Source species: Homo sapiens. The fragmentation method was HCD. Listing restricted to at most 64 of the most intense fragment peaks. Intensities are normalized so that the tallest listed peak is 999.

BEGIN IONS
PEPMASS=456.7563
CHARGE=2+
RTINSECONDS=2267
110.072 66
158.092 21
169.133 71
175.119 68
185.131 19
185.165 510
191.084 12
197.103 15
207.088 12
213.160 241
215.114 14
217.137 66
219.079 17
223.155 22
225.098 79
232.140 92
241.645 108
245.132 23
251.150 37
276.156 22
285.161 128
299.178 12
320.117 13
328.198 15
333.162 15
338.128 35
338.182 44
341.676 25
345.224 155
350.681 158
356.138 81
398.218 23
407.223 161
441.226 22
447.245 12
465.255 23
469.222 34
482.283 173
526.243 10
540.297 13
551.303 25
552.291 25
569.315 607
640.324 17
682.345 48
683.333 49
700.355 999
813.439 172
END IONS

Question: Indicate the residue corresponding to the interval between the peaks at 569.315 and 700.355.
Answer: The peaks are 131.040 apart, matching methionine (M) with residue mass 131.040.

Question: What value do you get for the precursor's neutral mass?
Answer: That works out to 911.498 Da: (m/z − 1.00728) × 2.

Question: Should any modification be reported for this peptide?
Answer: The answer is no.

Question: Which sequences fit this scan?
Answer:
1. VLMSHLGR: almost certain, 99%

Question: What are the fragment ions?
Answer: y1+ (175.12) | y2+ (232.14) | y3+ (345.22) | y4+ (482.28) | y4++ (241.65) | y5+ (569.32) | y5++ (285.16) | y6+ (700.36) | y6++ (350.68) | y7+ (813.44) | y7++ (407.22) | b2+ (213.16) | y1-NH3+ (158.09) | y2-NH3+ (215.11) | y3-NH3+ (328.20) | y4-NH3+ (465.26) | y5-H2O+ (551.30) | y5-NH3+ (552.29) | y5-H2O++ (276.16) | y6-H2O+ (682.35) | y6-NH3+ (683.33) | y6-H2O++ (341.68) | y7-H2O++ (398.22) | a2+ (185.17) | int(MS-CO) (191.08) | int(SH-CO) (197.10) | int(SH-H2O) (207.09) | int(LM-CO) (217.14) | int(MS) (219.08) | int(HL-CO) (223.16) | int(SH) (225.10) | int(LM) (245.13) | int(HL) (251.15) | int(MSH-H2O) (338.13) | int(SHL) (338.18) | int(MSH) (356.14) | int(LMSH) (469.22) | imm H (110.07)

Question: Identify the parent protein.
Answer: Phosphoglycerate kinase 1 (PGK1, P00558), residues 59 to 66; the same sequence is also encoded elsewhere (other genes: 1).

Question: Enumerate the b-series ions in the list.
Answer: b2.